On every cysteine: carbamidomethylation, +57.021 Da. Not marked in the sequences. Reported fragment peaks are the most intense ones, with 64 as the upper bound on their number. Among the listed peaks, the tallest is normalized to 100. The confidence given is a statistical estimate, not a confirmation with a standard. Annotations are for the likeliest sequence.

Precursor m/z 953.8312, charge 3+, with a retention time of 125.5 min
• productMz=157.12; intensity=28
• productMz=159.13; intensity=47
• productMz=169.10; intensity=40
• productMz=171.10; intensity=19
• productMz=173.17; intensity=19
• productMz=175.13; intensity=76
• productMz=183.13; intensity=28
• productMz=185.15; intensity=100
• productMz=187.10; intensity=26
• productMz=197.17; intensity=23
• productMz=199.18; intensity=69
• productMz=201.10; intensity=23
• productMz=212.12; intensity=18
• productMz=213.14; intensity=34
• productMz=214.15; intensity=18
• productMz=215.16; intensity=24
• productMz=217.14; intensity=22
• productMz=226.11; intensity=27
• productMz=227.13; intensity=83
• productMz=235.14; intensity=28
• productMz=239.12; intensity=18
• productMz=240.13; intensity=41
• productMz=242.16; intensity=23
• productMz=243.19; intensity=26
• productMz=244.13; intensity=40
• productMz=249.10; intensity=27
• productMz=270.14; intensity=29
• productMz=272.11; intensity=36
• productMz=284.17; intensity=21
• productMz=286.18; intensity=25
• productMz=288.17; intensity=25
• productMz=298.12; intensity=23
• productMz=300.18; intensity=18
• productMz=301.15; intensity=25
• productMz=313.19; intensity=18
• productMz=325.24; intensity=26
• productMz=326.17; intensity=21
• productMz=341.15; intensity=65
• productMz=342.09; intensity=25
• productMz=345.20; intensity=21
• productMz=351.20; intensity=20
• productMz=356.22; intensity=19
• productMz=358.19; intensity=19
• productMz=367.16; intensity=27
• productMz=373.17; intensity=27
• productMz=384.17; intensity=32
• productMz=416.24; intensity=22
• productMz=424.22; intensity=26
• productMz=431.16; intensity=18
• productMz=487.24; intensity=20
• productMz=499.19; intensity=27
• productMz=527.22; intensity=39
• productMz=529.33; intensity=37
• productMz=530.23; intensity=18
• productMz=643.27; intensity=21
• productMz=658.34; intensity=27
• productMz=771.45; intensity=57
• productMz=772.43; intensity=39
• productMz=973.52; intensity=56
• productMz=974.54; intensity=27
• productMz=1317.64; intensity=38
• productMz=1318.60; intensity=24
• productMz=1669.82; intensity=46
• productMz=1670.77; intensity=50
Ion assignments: 157.12 is y1-H2O, 159.13 is imm(W), 175.13 is y1, 185.15 is a2, 213.14 is b2, 286.18 is y2-NH3, 416.24 is y3, 487.24 is y8²⁺, 527.22 is b8²⁺, 529.33 is y4, 658.34 is y5, 771.45 is y6, 973.52 is y8, 974.54 is y8 M+1, 1317.64 is y12, 1318.60 is y12 M+1, 1669.82 is y16
Matches: {"VLPENWWQHPAALGATDSDIEIIKR": 0.90}
Molecular formula: C130H199N35O38; Theoretical neutral mass: 2858.4715 Da; Protein match: Uncharacterized isochorismatase family protein YecD (yecD, P0ADI8); Organism: Escherichia coli; Precursor neutral mass: 2858.472 Da; Order not shown by the fragments: V1-L2, P3-Q8, P10-L13, G14-D17, S18-D19, I23-K24

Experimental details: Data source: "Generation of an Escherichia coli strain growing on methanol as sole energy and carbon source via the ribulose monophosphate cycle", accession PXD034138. The sample analysed here came from Escherichia coli. Sample details: material: cells. Protease for the digest: trypsin. Note that the instrument was Orbitrap Fusion Lumos. Fragment tolerance: 0.5 m/z.